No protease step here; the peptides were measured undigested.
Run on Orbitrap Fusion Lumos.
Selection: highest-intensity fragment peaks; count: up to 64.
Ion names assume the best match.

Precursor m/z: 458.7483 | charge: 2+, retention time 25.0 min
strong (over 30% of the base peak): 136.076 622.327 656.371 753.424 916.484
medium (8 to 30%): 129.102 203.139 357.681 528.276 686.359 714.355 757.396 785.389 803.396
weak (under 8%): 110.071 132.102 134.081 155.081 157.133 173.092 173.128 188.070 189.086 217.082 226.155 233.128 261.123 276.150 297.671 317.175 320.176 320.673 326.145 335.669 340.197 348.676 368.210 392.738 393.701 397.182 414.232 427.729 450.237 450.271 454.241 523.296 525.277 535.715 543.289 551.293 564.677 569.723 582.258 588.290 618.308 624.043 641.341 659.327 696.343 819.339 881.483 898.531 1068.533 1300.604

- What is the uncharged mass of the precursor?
  It comes to 915.482 Da, via (m/z − 1.00728) × 2.

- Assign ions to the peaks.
  y1 132.10
y2 203.14
y3 340.20
y5 528.28
y6 656.37
y7 753.42
b2 261.12
b6 714.36
b6^2+ 357.68
b7 785.39
y6-17^2+ 320.18
y7-18^2+ 368.21
b6-18 696.34
b6-18^2+ 348.68
a2 233.13
a6 686.36
a7 757.40
p-17^2+ 450.24
p 916.48
internal-ST 189.09
internal-PK 226.16
internal-STH 326.15
internal-STHA 397.18
internal-PKST 414.23
internal-KSTH 454.24
internal-PKSTH 551.29
internal-PKSTHA 622.33
imm. H 110.07
imm. Y 136.08

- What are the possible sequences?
  YPKSTHAL (almost certain, 99%)

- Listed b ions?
  b2, b6 and b7.

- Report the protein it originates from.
  Acylamino-acid-releasing enzyme (APEH, P13798), residues 702 to 709.

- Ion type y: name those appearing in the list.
  y1, y2, y3, y5, y6 and y7.

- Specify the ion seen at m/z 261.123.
  Ion: b2. m/z: 261.123. Corresponds to the first 2 residues (YP), charge 1+.